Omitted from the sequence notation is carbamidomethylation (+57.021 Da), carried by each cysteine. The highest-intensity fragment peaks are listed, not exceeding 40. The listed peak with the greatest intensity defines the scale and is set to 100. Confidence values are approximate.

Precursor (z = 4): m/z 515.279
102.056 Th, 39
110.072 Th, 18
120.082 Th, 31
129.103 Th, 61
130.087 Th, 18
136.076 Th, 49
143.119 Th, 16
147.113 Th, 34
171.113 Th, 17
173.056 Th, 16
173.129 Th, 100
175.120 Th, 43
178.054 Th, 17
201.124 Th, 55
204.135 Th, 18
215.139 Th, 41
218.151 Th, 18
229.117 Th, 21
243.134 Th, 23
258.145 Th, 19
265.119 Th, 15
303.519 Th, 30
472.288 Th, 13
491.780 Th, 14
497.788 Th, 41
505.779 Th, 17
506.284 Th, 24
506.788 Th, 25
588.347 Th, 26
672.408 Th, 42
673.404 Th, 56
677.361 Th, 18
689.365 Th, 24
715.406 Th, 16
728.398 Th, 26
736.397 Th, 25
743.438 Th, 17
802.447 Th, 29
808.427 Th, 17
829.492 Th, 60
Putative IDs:
#1 LESIVYHEELGTVADKVR (probable)
Elemental formula: C91H148N24O30 | Intensity explained: 23% | Bonds covered: 5 of 17 | From protein: Glycine--tRNA ligase beta subunit (glyS, A0ABT6TID9) | Observed mass: 2057.087 Da | Residues whose order the peaks leave open: L1-E2, S3-I4, V5-Y6, H7-V13, A14-V17
Fragment assignments:
102.06,imm E
110.07,imm H
136.08,imm Y
175.12,y1
215.14,a2
243.13,b2
588.35,y5
677.36,y12^2
808.43,y14^2

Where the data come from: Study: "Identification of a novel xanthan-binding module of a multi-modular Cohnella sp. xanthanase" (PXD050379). Sample origin: Cohnella sp. Sample conditions: strain: 56 VKM B-36720; genome: JAZDQE000000000; material: culture supernatant (secretome); extract: in-gel tryptic digest. Proteins were subjected to digestion with trypsin. The measurements used Q Exactive HF as the mass spectrometer and HCD for fragmentation.